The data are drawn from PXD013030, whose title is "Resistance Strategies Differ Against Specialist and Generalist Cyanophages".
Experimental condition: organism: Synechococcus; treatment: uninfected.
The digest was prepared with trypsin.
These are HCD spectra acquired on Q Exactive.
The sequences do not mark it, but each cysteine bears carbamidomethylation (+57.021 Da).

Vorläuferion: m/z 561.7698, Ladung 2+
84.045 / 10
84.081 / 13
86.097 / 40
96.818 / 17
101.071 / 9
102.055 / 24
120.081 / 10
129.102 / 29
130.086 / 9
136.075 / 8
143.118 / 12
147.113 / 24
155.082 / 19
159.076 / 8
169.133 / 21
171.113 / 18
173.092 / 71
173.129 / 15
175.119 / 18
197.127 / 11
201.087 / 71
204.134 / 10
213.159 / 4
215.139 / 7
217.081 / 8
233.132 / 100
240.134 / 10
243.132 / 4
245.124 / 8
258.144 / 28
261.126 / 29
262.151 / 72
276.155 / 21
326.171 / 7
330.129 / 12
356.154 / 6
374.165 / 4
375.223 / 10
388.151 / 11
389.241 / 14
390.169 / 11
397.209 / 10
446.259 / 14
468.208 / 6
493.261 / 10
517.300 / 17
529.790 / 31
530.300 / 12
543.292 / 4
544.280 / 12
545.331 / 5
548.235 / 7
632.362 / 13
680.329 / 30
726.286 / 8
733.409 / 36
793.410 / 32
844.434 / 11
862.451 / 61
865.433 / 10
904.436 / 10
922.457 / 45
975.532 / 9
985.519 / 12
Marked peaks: 201.087 = b_2; 173.092 = a_2; 922.457 = y_8; 86.097 = Imm-L/I; 793.410 = y_7; 680.329 = y_6; 129.102 = y_1-H2O; 258.144 = y_2-H2O; 102.055 = Imm-E; 147.113 = y_1; 276.155 = y_2; 517.300 = y_5; 446.259 = y_4; 84.081 = Imm-K-NH3; 330.129 = b_3; 375.223 = y_3; 397.209 = y_7 2+; 84.045 = Imm-E-H2O; 904.436 = y_8-H2O; 130.086 = y_1-NH3
Putative peptide: AEELM(+31.99)AAVEK
Reliability: 0.90
Other possibilities: none
PTMs: dioxidation on M5
Calculated monoisotopic mass: 1121.5274 Da
Error: -2.1 ppm
Neutral mass: 1121.525 Da